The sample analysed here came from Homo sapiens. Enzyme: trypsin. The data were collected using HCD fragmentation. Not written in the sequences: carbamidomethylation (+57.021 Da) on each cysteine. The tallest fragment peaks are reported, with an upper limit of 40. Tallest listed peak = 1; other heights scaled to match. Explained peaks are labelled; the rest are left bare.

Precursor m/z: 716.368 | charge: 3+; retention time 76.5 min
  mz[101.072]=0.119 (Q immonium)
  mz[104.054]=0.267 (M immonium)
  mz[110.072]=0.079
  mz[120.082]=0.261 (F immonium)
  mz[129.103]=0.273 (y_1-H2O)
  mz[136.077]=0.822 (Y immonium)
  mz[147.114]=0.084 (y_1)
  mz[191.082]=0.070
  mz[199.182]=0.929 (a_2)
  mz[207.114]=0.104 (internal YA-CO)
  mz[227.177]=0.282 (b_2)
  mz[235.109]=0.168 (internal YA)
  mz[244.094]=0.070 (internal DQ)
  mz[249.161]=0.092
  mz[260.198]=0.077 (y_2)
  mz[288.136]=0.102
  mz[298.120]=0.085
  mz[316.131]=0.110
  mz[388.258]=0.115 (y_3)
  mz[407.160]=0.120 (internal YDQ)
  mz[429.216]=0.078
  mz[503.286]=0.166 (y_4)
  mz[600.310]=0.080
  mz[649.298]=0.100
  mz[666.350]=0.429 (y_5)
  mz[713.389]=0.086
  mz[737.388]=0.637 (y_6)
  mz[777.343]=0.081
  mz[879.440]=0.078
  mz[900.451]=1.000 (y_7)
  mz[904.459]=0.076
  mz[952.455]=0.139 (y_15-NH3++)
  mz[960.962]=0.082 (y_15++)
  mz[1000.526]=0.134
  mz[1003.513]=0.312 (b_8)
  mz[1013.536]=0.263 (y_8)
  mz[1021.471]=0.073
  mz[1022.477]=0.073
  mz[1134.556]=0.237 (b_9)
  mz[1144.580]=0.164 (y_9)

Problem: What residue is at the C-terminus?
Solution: Residue: lysine (K).

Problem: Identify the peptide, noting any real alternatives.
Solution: LIEEKDFQMLYAYDQLK
Reliability: almost certain, 99%

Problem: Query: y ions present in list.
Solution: y1, y2, y3, y4, y5, y6, y7, y8, y9 and y15.

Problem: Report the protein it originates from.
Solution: Type II inositol 1,4,5-trisphosphate 5-phosphatase (INPP5B, P32019), residues 543 to 559.